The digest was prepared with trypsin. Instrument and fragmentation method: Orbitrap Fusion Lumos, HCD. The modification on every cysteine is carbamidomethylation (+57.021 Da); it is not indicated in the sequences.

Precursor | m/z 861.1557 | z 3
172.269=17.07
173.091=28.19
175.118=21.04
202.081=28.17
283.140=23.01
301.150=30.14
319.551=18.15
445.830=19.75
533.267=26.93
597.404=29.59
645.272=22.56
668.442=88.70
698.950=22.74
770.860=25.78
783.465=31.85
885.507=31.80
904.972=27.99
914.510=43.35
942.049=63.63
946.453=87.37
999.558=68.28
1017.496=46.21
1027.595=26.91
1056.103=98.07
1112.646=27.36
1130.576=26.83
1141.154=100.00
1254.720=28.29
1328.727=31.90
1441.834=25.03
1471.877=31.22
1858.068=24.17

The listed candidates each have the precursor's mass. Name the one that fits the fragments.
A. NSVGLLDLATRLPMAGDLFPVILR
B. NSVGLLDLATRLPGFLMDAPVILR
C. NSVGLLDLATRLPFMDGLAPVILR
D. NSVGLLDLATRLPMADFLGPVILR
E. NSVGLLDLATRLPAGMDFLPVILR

B = NSVGLLDLATRLPGFLMDAPVILR. b and y ion matches: 12 for A, 16 for B, 13 for C, 12 for D and 12 for E.

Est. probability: 0.99
Fragment annotation: 173.091 = int. AT, 175.118 = y1, 202.081 = b2, 283.140 = b3-18, 301.150 = b3, 597.404 = y5, 668.442 = y6, 783.465 = y7, 885.507 = y16^2+, 914.510 = y8, 942.049 = y17^2+, 999.558 = y18^2+, 1027.595 = y9, 1056.103 = y19^2+, 1112.646 = y20^2+, 1141.154 = y21^2+, 1328.727 = y12, 1441.834 = y13